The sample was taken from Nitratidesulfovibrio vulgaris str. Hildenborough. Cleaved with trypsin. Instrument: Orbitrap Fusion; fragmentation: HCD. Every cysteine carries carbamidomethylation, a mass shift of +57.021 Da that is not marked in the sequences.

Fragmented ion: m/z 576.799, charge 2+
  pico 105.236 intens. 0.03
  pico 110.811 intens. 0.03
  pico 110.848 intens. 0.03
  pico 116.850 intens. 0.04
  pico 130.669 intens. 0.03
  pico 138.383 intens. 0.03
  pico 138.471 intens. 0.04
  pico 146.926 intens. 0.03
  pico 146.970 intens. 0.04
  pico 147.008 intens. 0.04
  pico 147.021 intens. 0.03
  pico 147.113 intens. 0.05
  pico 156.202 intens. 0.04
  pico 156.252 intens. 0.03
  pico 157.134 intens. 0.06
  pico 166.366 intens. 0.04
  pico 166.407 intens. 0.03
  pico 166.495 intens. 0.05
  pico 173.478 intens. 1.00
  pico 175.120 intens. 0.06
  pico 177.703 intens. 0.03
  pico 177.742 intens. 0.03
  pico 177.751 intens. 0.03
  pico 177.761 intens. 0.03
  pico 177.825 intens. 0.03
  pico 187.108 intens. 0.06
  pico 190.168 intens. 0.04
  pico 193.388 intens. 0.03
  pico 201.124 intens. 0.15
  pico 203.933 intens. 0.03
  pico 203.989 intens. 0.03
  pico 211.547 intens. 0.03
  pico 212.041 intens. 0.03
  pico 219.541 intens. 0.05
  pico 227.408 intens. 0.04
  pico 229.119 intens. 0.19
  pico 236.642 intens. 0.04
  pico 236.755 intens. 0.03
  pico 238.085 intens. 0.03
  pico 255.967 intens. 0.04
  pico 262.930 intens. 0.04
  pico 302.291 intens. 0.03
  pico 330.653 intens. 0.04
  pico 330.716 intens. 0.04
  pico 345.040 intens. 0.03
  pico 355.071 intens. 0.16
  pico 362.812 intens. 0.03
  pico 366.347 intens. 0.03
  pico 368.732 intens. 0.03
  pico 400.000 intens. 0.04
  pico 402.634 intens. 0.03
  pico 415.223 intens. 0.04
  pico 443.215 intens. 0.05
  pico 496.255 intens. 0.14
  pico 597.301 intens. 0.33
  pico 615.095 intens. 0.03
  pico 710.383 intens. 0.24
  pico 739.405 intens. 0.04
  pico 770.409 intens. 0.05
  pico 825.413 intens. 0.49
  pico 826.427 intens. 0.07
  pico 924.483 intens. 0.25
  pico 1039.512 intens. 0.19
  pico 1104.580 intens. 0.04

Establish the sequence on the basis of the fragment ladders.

Precursor neutral mass is 1151.583 Da (m/z 576.799, charge state 2+).

y series, read from the C-terminus, starting from water plus a proton (19.018):
y1 175.120: +156.102 = R
y? 496.255: +321.135 = residues left unassigned
y? 597.301: +101.046 = T
y? 710.383: +113.082 = L/I
y? 825.413: +115.030 = D
y? 924.483: +99.070 = V
y? 1039.512: +115.029 = D
Final y -> MH+: 113.08 = L/I

b series | from N-terminus | start H+ (1.007):
b2 229.119: +228.112 = possibly D + L/I, or E + V, or M + P (order not shown)
b4 443.215: +214.096 = possibly D + V (order not shown)

Sequence with mass gaps: LDVDLT<gap 321.135>R. L is written for L/I.

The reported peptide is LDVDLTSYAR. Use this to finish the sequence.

321.135 = SYA (calculated 321.132)
The whole peptide comes to 1151.582 Da, against 1151.583 measured.

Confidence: secure
Assignments: 175.120 is y1, 201.124 is a2, 229.119 is b2, 415.223 is a4, 443.215 is b4, 496.255 is y4, 597.301 is y5, 710.383 is y6, 825.413 is y7, 924.483 is y8, 1039.512 is y9